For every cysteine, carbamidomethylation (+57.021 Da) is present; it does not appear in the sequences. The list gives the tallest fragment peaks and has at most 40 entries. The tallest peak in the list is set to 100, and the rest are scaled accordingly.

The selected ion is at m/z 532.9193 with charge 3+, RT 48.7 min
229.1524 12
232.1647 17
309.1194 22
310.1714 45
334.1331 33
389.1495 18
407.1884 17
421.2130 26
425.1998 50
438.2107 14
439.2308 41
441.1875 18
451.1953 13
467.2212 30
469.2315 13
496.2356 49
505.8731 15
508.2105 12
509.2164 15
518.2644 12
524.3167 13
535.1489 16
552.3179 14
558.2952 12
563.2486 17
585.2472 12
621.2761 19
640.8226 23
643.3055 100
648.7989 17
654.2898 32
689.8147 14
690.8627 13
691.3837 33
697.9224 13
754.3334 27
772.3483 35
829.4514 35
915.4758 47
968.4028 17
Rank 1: SLTHLDGTEFADYK (99%)
Modifications: none; Formula: C71H105N17O25; Mass error: -6.7 ppm; Bond coverage: 7 of 13; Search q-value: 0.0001; Observed mass: 1595.736 Da
Peak identities: 643.3055 -> y5; 425.1998 -> y3; 496.2356 -> y4; 310.1714 -> y2; 439.2308 -> b4; 772.3483 -> y6; 467.2212 -> int. THLD; 754.3334 -> y6-H2O; 421.2130 -> b4-H2O; 407.1884 -> y3-H2O; 689.8147 -> y12-H2O 2+; 552.3179 -> b5; 524.3167 -> a5

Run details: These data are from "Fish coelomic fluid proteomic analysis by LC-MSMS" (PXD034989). The digest was prepared with trypsin. The peptides were measured on timsTOF Pro.